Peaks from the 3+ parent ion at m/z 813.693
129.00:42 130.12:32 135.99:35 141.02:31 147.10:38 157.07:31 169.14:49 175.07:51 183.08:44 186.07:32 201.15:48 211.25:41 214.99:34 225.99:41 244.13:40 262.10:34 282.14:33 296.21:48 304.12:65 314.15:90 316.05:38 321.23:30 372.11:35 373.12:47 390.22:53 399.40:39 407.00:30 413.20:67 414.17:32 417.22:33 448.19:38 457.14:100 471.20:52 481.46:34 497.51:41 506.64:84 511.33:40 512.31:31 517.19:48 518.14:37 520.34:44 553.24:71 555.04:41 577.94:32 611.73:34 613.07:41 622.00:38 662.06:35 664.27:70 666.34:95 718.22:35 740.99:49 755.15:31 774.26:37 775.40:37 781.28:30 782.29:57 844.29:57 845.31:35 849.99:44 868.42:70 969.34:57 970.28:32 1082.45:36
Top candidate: QGFSDKES(ph)PVSDLTSDLYQDK (confidence 95%)
PTMs: phosphorylation on S8
Molecular formula: C101H156N25O43P
Calculated monoisotopic mass: 2438.0526 Da
Taxon: Rattus norvegicus
Identified fragments:
129.00 42 ?
130.12 32 ?
135.99 35 immonium Y
141.02 31 ?
147.10 38 y1
157.07 31 ?
169.14 49 ?
175.07 51 ?
183.08 44 ?
186.07 32 b2
201.15 48 ?
211.25 41 ?
214.99 34 ?
225.99 41 ?
244.13 40 ?
262.10 34 y2
282.14 33 ?
296.21 48 ?
304.12 65 ?
314.15 90 ?
316.05 38 ?
321.23 30 ?
372.11 35 ?
373.12 47 ?
390.22 53 y3
399.40 39 ?
407.00 30 ?
413.20 67 ?
414.17 32 ?
417.22 33 ?
448.19 38 ?
457.14 100 ?
471.20 52 ?
481.46 34 ?
497.51 41 ?
506.64 84 ?
511.33 40 ?
512.31 31 ?
517.19 48 ?
518.14 37 ?
520.34 44 ?
553.24 71 y4
555.04 41 ?
577.94 32 ?
611.73 34 ?
613.07 41 ?
622.00 38 b11 2+
662.06 35 ?
664.27 70 ?
666.34 95 y5
718.22 35 ?
740.99 49 y13 2+
755.15 31 ?
774.26 37 ?
775.40 37 ?
781.28 30 ?
782.29 57 ?
844.29 57 ?
845.31 35 ?
849.99 44 ?
868.42 70 y7
969.34 57 y8
970.28 32 y8 isotope
1082.45 36 y9

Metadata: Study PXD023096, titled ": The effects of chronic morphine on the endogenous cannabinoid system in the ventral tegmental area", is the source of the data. Source species: Rattus norvegicus. Experimental condition: strain: Sprague Dawley; material: ventral tegmental area tissue; extract: RIPA lysate, SDS-PAGE in-gel trypsin digest. Recorded on Orbitrap Fusion Lumos. Fragment tolerance: 0.5 m/z.